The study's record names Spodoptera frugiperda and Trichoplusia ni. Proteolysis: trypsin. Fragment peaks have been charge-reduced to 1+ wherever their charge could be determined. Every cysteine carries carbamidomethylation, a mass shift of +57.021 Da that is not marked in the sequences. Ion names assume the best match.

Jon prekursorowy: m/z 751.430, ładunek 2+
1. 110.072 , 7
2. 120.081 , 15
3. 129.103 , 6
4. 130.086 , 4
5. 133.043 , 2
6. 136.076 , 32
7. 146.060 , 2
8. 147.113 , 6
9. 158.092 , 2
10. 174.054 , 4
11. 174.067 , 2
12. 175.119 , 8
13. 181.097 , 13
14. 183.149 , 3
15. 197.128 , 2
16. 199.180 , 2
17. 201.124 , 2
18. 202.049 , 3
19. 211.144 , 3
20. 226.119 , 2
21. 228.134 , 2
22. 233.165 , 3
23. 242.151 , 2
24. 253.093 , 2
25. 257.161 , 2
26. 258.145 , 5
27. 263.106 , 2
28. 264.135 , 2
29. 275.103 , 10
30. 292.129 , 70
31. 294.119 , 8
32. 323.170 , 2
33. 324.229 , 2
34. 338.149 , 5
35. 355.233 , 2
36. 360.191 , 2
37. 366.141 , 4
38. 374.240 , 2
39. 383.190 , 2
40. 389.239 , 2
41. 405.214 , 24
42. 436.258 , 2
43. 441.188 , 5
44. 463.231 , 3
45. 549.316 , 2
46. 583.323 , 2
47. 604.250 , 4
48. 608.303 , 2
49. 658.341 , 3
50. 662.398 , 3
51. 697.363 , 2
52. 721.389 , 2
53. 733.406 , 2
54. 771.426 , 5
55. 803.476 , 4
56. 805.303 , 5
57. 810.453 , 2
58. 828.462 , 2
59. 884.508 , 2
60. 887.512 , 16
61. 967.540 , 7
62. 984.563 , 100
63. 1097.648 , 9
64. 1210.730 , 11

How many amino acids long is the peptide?
12 residues long.

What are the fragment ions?
120.081  imm(F)
136.076  imm(Y)
158.092  y(1)-NH3
175.119  y(1)
183.149  internal-LP-CO
211.144  internal-LP
226.119  internal-PQ
228.134  internal-NI
242.151  internal-QL
264.135  a(2)
275.103  b(2)-NH3
292.129  b(2)
323.170  internal-PPQ
324.229  internal-LLP
355.233  internal-QLL
405.214  b(3)
436.258  internal-LPPQ
549.316  y(4)
583.323  internal-PPQLF
662.398  y(5)
697.363  internal-PPQLFN
887.512  y(7)
967.540  y(8)-NH3
984.563  y(8)
1097.648  y(9)
1210.730  y(10)

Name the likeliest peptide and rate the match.
YQLLPPQLFNIR
Certainty: 0.99

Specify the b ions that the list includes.
b2 and b3.

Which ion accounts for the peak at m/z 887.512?
The peak at m/z 887.512 is assigned to y(7), which represents the last 7 residues (PQLFNIR), charge 1+.

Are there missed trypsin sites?
None.